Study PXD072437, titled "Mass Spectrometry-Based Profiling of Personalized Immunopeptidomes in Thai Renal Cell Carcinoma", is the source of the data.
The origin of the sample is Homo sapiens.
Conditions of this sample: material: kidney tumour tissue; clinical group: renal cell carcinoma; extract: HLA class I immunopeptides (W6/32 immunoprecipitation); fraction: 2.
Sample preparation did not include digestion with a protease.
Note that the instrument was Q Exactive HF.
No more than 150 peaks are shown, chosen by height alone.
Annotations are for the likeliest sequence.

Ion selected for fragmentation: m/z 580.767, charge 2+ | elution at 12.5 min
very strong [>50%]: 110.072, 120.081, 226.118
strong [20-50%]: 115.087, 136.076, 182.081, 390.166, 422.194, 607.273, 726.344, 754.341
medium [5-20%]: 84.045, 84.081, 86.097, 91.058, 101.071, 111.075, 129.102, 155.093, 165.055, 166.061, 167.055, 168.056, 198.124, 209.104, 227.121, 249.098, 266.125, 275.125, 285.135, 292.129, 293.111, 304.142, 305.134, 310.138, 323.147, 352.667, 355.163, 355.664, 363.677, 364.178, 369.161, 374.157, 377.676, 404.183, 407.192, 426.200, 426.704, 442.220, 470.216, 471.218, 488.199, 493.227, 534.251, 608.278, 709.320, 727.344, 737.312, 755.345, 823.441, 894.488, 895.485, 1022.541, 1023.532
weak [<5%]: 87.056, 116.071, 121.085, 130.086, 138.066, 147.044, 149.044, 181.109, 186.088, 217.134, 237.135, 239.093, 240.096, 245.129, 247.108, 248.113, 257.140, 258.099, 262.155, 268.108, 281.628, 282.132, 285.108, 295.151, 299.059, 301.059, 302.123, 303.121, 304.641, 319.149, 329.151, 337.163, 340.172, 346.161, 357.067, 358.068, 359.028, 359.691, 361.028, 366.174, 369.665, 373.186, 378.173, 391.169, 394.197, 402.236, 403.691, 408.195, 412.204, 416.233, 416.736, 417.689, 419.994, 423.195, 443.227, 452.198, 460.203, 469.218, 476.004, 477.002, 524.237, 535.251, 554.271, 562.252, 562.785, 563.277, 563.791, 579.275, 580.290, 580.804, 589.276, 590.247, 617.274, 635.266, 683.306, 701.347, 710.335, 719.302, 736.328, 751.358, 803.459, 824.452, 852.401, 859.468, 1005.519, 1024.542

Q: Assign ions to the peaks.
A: 182.081: y1+ +Y; 310.138: y2+ +Q; 407.192: y3+ +P; 285.135: b2+ +FH; 422.194: b3+ +H; 493.227: b4+ +A; 607.273: b5+ +N; 304.142: b5++; 754.341: b6+ +F; 377.676: b6++; 426.200: b7++ +P; 292.129: y2-H2O+; 293.111: y2-NH3+; 390.166: y3-NH3+; 404.183: b3-H2O+; 590.247: b5-NH3+; 736.328: b6-H2O+; 737.312: b6-NH3+; 369.161: b6-NH3++; 417.689: b7-NH3++; 257.140: a2+; 394.197: a3+; 579.275: a5+; 726.344: a6+; 181.109: int(HA-CO); 186.088: int(AN); 198.124: int(PQ-CO); 209.104: int(HA); 217.134: int(FP-CO); 226.118: int(PQ); 245.129: int(FP); 275.125: int(HH); 323.147: int(HAN); 346.161: int(HHA); 373.186: int(FPQ); 460.203: int(HHAN); 470.216: int(HANF); 84.045: Q-NH3 immonium; 87.056: N immonium; 101.071: Q immonium; 110.072: H immonium; 120.081: F immonium; 136.076: Y immonium; 111.075: H immonium isotope; 121.085: F immonium isotope; 227.121: int(PQ) isotope; 304.641: b5++ isotope; 369.665: b6-NH3++ isotope; 391.169: y3-NH3+ isotope; 408.195: y3+ isotope; 423.195: b3+ isotope; 426.704: b7++ isotope; 471.218: int(HANF) isotope; 608.278: b5+ isotope; 727.344: a6+ isotope; 755.345: b6+ isotope

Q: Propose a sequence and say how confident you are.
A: FHHANFPQY - confident, 99%

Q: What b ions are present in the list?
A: b2, b3, b4, b5, b6 and b7.

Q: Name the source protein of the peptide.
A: Probable ATP-dependent RNA helicase DDX17 (DDX17, Q92841), residues 173 to 181.

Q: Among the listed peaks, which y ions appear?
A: y1, y2 and y3.

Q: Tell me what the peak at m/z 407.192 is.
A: The ion y3+ accounts for m/z 407.192: the last 3 residues (PQY), charge 1+.